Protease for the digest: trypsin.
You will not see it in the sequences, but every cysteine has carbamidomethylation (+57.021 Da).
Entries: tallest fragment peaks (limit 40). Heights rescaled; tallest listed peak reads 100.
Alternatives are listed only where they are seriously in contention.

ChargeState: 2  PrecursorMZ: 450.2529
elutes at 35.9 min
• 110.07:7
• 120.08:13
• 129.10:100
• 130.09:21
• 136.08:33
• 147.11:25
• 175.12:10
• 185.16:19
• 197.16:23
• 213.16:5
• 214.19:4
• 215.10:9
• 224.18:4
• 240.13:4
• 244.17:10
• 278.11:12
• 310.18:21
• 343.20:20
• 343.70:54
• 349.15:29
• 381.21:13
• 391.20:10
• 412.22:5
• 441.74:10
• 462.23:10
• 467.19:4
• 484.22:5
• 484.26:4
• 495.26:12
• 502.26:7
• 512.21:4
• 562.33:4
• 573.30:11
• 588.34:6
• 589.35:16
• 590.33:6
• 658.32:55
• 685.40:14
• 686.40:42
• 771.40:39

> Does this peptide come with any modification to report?
No reportable modification.

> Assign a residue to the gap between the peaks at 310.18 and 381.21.
Spacing 71.03 -> alanine (A), residue mass 71.04.

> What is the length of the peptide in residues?
It contains 7 residues.

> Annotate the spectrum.
147.11 -> y1, 310.18 -> y2, 381.21 -> y3, 495.26 -> y4, 658.32 -> y5, 771.40 -> y6, 590.33 -> b5, 129.10 -> y1-H2O, 130.09 -> y1-NH3, 224.18 -> b2-H2O, 502.26 -> b4-NH3, 573.30 -> b5-NH3, 214.19 -> a2, 562.33 -> a5, 441.74 -> p-NH3²⁺, 349.15 -> internal-YNA, 391.20 -> internal-IYN, 462.23 -> internal-IYNA, 512.21 -> internal-YNAY, 136.08 -> immonium Y

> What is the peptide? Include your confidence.
KIYNAYK
Posterior probability: 99%
Close rivals: none close

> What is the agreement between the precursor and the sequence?
Calculated m/z 450.2529 implies an error of 0.0 ppm.

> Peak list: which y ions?
y1, y2, y3, y4, y5 and y6.